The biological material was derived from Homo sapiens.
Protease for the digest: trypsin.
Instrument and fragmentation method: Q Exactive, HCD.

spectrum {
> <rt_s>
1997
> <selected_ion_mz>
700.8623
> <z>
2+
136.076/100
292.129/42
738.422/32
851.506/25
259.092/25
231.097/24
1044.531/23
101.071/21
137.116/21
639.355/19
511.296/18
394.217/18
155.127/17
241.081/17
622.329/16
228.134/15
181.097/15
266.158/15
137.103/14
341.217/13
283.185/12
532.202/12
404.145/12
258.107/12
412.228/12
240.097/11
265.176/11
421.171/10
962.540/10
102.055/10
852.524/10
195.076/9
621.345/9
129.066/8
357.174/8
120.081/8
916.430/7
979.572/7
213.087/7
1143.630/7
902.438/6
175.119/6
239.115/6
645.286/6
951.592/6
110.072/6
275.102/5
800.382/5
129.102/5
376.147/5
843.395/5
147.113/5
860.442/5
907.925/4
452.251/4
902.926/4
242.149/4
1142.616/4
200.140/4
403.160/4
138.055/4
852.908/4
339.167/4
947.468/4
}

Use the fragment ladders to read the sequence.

The precursor ion (m/z 700.8623, charge 2+) has a neutral mass of 1399.710 Da.

y series, reading in from the C-terminus, initial value water plus a proton (19.018):
y1 155.127: +136.109 = K(+8.01)
y2 283.185: +128.058 = Q
y3 412.228: +129.043 = E
y4 511.296: +99.068 = V
y5 639.355: +128.059 = Q
y6 738.422: +99.067 = V
y7 851.506: +113.084 = L/I
y8 979.572: +128.066 = Q
Between the last y ion and the whole peptide (MH+): 421.15 = a stretch of undetermined residues

These singly charged ions give only part of the sequence: (421.15 Da)QLVQVEQK(+8). I and L are not distinguished.

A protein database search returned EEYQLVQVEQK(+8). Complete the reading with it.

421.15: EEY, 421.149 by calculation
Whole peptide: calculated 1399.707 Da, measured 1399.710.

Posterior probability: 99%
Identified fragments:
| m/z | ion |
|---|---|
| 101.07 | imm. Q |
| 102.06 | a1+ |
| 136.08 | imm. Y |
| 137.12 | y1-H2O+ |
| 155.13 | y1+ |
| 200.14 | int(VQ-CO) |
| 228.13 | int(VQ) |
| 231.10 | a2+ |
| 240.10 | int(EQ-H2O) |
| 241.08 | b2-H2O+ |
| 242.15 | int(QL) |
| 258.11 | int(EQ) |
| 259.09 | b2+ |
| 265.18 | y2-H2O+ |
| 266.16 | y2-NH3+ |
| 283.19 | y2+ |
| 292.13 | int(YQ) |
| 339.17 | int(QVE-H2O) |
| 341.22 | int(QLV) |
| 357.17 | int(QVE) |
| 394.22 | y3-H2O+ |
| 403.16 | int(EYQ-H2O) |
| 404.15 | b3-H2O+ |
| 412.23 | y3+ |
| 421.17 | int(EYQ) |
| 511.30 | y4+ |
| 532.20 | b4-H2O+ |
| 621.35 | y5-H2O+ |
| 622.33 | y5-NH3+ |
| 639.36 | y5+ |
| 645.29 | b5-H2O+ |
| 738.42 | y6+ |
| 851.51 | y7+ |
| 962.54 | y8-NH3+ |
| 979.57 | y8+ |